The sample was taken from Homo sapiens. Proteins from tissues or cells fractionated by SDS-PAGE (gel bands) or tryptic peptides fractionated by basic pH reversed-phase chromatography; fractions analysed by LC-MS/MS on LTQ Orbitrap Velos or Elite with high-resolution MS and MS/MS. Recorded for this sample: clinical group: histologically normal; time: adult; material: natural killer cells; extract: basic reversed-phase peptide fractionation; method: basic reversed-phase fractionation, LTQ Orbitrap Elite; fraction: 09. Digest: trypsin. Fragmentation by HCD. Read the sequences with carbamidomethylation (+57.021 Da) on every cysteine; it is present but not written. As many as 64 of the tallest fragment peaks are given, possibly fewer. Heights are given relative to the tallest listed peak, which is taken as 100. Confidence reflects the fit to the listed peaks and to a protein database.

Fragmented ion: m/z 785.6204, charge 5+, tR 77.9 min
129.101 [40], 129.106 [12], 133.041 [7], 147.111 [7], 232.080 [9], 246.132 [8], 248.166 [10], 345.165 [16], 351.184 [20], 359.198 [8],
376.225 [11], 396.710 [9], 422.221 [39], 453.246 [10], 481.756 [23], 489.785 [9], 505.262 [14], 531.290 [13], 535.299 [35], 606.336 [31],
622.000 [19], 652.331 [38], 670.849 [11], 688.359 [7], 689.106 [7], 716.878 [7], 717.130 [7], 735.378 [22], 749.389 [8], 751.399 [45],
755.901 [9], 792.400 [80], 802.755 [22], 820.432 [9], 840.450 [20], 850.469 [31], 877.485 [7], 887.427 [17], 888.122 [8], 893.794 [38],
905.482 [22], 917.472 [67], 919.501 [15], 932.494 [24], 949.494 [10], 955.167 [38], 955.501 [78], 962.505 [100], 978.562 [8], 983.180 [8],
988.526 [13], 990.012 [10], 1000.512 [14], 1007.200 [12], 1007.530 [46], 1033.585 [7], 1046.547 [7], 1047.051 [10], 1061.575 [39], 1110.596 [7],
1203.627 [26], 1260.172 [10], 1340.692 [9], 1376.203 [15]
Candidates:
- (+43.01)-VAHALAEGLGVIACIGEKLDEREAGITEKVVFEQTK, probability 99%
Mods: carbamylation on the N-terminus
Monoisotopic mass: 3923.0463 Da
Matched intensity: 73%
Bond coverage: 21 of 35
Protein match: Triosephosphate isomerase (TPI1, P60174)
Protein positions: 114-149
Order not fixed by the main ion series: V1-L5, G16-E17, E21-E28, E33-T35
Identified fragments: 147.111 (y1); 505.262 (y4); 652.331 (y5); 751.399 (y6); 850.469 (y7); 978.562 (y8); 489.785 (y8++); 932.494 (y16++); 622.000 (y16+++); 990.012 (y17++); 1046.547 (y18++); 1110.596 (y19++); 1203.627 (y21++); 802.755 (y21+++); 1260.172 (y22++); 840.450 (y22+++); 893.794 (y23+++); 917.472 (y24+++); 955.167 (y25+++); 1007.200 (y27+++); 535.299 (b5); 606.336 (b6); 735.378 (b7); 792.400 (b8); 905.482 (b9); 453.246 (b9++); 962.505 (b10); 481.756 (b10++); 1061.575 (b11); 531.290 (b11++); 129.101 (y1-H2O); 877.485 (a9); 1033.585 (a11); 133.041 (immonium C(cam)); 955.501 (y25+++ 13C); 1047.051 (y18++ 13C)